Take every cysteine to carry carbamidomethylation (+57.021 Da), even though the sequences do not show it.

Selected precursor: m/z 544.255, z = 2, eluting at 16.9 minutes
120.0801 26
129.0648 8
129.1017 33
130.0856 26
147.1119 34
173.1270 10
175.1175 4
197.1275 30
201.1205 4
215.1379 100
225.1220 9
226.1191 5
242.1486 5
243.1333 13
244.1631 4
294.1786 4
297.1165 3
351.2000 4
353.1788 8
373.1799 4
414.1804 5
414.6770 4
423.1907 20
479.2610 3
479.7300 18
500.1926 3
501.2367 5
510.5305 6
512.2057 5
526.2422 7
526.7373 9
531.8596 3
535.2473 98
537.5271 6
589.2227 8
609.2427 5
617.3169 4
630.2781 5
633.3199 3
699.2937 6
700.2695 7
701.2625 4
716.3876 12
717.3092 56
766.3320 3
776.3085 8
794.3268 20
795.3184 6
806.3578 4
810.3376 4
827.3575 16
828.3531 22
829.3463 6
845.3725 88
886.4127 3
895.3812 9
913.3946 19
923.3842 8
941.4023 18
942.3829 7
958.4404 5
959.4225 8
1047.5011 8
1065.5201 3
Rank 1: EIQSEQGFK + a sodium ion in place of a proton (+21.982 Da) (site open)
Estimated confidence: highly likely
Measured neutral mass: 1086.495 Da
What each peak is:
  147.11 y1
  294.18 y2
  351.20 y3
  479.26 y4
  630.28 y5
  717.31 y6
  845.37 y7
  423.19 y7++
  958.44 y8
  479.73 y8++
  243.13 b2
  609.24 b5
  794.33 b7
  941.40 b8
  129.10 y1-H2O
  130.09 y1-NH3
  699.29 y6-H2O
  827.36 y7-H2O
  828.35 y7-NH3
  414.18 y7-H2O++
  414.68 y7-NH3++
  225.12 b2-H2O
  353.18 b3-H2O
  776.31 b7-H2O
  923.38 b8-H2O
  215.14 a2
  766.33 a7
  913.39 a8
  535.25 prec-H2O++
  242.15 internal-IQ
  120.08 imm F

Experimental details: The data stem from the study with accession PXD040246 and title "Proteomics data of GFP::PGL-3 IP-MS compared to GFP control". Sample organism: Caenorhabditis elegans. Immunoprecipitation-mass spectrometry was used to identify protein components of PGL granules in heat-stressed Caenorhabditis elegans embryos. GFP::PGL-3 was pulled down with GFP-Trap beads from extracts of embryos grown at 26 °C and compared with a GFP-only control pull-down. The sample: material: embryos; treatment: heat stress (26 °C); extract: GFP-Trap immunoprecipitation. The proteins underwent trypsin digestion. Fragmentation was carried out by HCD, with Orbitrap Exploris 480 as the instrument.